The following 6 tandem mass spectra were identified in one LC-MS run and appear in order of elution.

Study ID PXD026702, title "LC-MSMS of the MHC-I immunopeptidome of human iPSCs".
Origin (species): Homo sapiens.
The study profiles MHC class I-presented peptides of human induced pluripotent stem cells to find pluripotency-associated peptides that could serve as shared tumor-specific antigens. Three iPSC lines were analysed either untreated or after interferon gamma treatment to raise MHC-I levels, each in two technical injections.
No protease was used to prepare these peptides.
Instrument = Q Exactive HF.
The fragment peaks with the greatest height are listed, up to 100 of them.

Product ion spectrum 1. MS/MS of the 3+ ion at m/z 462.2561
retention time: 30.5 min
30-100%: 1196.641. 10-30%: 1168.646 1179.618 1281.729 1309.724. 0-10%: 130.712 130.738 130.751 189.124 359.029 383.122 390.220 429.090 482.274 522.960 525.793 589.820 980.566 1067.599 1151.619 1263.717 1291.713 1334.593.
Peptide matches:
#1 KERVVRPDSELG (prob. 0.90)
Backbone bonds with an ion: 4 of 11
Protein match: Reticulocalbin-1 (RCN1, Q15293)
Position in protein: 35-46
Neutral mass: 1383.746 Da
Explained peaks: y2 = 189.124, b8-NH3++ = 482.274, b9-NH3++ = 525.793, b10-H2O++ = 589.820, b8 = 980.566, b9 = 1067.599, a10 = 1168.646, b10-NH3 = 1179.618, b10 = 1196.641, a11 = 1281.729, b11-H2O = 1291.713, b11 = 1309.724

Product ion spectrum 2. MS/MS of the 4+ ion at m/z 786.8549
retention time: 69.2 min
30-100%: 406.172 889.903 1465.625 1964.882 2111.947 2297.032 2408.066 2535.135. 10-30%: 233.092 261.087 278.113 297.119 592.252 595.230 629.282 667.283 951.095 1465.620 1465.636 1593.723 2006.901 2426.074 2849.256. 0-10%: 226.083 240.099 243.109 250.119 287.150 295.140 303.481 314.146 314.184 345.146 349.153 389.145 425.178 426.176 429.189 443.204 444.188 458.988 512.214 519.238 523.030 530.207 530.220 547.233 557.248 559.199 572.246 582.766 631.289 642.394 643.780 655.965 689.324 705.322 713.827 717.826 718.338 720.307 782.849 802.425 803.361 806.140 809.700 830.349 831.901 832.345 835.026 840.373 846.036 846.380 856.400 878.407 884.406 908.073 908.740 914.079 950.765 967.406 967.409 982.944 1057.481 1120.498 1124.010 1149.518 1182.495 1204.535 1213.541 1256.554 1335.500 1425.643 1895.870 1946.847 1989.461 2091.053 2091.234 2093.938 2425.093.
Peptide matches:
#1 YNQWQQGQFWGQKPWSQHYHQGYY (prob. 0.99)
Backbone bonds with an ion: 17 of 23
Protein match: Heterogeneous nuclear ribonucleoprotein U (HNRNPU, Q00839)
Position in protein: 802-825
Neutral mass: 3143.390 Da
Explained peaks: int. NQ = 243.109, a2 = 250.119, b2-NH3 = 261.087, b2 = 278.113, int. QQG = 314.146, int. GQK = 314.184, y2 = 345.146, int. QGY = 349.153, b3-NH3 = 389.145, b3 = 406.172, int. NQW = 429.189, int. QWQ = 443.204, y4-H2O = 512.214, int. GQFW = 519.238, y4 = 530.220, int. NQWQ = 557.248, b4 = 592.252, y5 = 667.283, b5 = 720.307, y6 = 830.349, y14++ = 889.903, y7 = 967.406, y15++ = 982.944, y17++ = 1120.498, b18-NH3++ = 1149.518, y9 = 1182.495, y19-NH3++ = 1204.535, y22-NH3++ = 1425.643, y11 = 1465.625, y12 = 1593.723, y15 = 1964.882, y16-H2O = 2093.938, y16 = 2111.947, y18 = 2297.032, y19-NH3 = 2408.066, y19 = 2425.093, y20-H2O = 2535.135, y22-H2O = 2849.256

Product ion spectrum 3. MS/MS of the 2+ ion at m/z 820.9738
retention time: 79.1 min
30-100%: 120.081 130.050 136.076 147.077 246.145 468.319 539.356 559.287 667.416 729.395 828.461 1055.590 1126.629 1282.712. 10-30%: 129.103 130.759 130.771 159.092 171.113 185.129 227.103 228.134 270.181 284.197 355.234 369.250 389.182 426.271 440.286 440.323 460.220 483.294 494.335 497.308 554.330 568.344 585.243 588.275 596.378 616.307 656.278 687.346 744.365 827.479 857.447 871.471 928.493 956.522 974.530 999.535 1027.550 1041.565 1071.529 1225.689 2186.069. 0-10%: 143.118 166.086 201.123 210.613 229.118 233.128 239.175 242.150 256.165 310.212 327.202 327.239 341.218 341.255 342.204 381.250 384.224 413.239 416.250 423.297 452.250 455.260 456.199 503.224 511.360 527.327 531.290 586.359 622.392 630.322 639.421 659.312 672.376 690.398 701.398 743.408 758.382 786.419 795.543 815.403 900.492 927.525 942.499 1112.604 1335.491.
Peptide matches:
#1 LAVALAGAPYQAVGLVQ (prob. 0.99)
Backbone bonds with an ion: 14 of 16
Protein match: D-3-phosphoglycerate dehydrogenase (PHGDH, O43175)
Position in protein: 423-439
Neutral mass: 1639.933 Da
Explained peaks: y1-NH3 = 130.050, immonium Y = 136.076, int. AV-CO = 143.118, y1 = 147.077, int. AV = 171.113, b2 = 185.129, y2-H2O = 228.134, y2-NH3 = 229.118, int. AVA = 242.150, y2 = 246.145, int. ALA = 256.165, int. VGL = 270.181, b3 = 284.197, a4 = 327.239, y3-H2O = 341.218, y3-NH3 = 342.204, b4 = 355.234, int. VGLV = 369.250, int. PYQ = 389.182, y4 = 416.250, a5 = 440.323, int. APYQ = 460.220, b5 = 468.319, a6 = 511.360, b6 = 539.356, int. PYQAV = 559.287, y6 = 586.359, b7 = 596.378, int. PYQAVG = 616.307, a8 = 639.421, b8 = 667.416, b10 = 927.525, y9 = 974.530, b11 = 1055.590, b12 = 1126.629, b13 = 1225.689, b14 = 1282.712

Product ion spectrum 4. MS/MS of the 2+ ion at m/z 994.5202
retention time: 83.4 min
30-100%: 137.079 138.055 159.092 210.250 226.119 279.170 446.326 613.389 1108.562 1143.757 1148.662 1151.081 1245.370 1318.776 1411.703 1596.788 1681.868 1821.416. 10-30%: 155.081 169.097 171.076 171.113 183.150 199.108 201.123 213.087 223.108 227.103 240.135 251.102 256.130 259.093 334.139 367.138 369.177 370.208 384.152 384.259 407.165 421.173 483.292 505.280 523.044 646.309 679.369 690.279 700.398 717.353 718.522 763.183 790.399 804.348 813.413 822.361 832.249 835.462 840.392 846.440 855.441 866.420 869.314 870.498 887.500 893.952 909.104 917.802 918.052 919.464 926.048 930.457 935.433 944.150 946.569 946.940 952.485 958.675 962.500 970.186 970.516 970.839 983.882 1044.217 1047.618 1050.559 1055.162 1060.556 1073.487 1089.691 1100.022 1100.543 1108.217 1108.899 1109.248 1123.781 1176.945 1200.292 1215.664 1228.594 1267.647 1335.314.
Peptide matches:
#1 YSTSGSSGLTTGKIAGAGLLF (prob. 0.90)
Backbone bonds with an ion: 8 of 20
Protein match: MICOS complex subunit MIC60 (IMMT, Q16891)
Position in protein: 33-53
Neutral mass: 1987.026 Da
Explained peaks: a2 = 223.108, b2 = 251.102, y2 = 279.170, b3-H2O = 334.139, b4-H2O = 421.173, b9-H2O = 822.361, b19-H2O++ = 846.440, b19++ = 855.441, y10 = 946.569, y11 = 1047.618, y12 = 1148.662, y14 = 1318.776, b15 = 1411.703, b18 = 1596.788

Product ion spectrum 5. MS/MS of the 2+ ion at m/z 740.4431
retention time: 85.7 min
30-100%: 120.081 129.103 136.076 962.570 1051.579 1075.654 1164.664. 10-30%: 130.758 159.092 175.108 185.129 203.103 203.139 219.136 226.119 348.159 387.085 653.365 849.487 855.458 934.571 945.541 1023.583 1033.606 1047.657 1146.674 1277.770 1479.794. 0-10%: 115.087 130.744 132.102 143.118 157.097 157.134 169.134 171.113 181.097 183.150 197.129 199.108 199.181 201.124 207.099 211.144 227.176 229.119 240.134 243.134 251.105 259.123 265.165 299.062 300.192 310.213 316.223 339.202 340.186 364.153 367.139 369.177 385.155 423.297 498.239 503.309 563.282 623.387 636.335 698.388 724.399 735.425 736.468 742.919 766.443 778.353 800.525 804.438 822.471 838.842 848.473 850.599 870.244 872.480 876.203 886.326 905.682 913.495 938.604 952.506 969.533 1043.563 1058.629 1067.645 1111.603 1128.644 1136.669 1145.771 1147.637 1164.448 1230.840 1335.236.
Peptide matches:
#1 TTPLEKNAPVLLAL (prob. 0.99)
Backbone bonds with an ion: 9 of 13
Protein match: Glucose-6-phosphate isomerase (GPI, P06744)
Position in protein: 309-322
Neutral mass: 1478.872 Da
Explained peaks: y1 = 132.102, a2 = 175.108, y2-H2O = 185.129, b2 = 203.103, y2 = 203.139, int. PVL = 310.213, y3 = 316.223, int. PLE = 340.186, int. PVLL = 423.297, int. PLEKNA = 653.365, b8 = 855.458, y9 = 938.604, b9 = 952.506, a10 = 1023.583, b10 = 1051.579, y10 = 1067.645, a11 = 1136.669, b11-NH3 = 1147.637, b11 = 1164.664

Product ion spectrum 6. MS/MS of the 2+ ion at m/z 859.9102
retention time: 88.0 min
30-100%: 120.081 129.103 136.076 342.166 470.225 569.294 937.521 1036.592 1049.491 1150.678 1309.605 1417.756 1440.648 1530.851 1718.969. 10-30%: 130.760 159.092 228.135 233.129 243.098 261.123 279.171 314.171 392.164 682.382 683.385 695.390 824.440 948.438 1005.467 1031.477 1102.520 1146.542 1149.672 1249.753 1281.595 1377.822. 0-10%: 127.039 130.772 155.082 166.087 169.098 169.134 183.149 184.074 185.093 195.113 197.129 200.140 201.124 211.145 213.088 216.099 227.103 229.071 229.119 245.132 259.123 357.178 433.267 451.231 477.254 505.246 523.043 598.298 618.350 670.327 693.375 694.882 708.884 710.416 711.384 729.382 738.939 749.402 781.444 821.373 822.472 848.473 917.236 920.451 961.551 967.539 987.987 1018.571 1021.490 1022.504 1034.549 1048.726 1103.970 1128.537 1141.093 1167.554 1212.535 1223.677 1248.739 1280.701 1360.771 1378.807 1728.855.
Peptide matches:
#1 LDYREDGVTPYMIF (prob. 0.99)
Backbone bonds with an ion: 7 of 13
Protein match: Translationally-controlled tumor protein (TPT1, P13693)
Position in protein: 149-162
Neutral mass: 1717.806 Da
Explained peaks: immonium F = 120.081, immonium Y = 136.076, y1 = 166.087, a2 = 201.124, b2 = 229.119, y2 = 279.171, int. PYM = 392.164, int. PYMI = 505.246, y5 = 670.327, a8 = 920.451, b8 = 948.438, a9 = 1021.490, b9-H2O = 1031.477, b9 = 1049.491, b10-H2O = 1128.537, b10 = 1146.542, b11 = 1309.605, b12 = 1440.648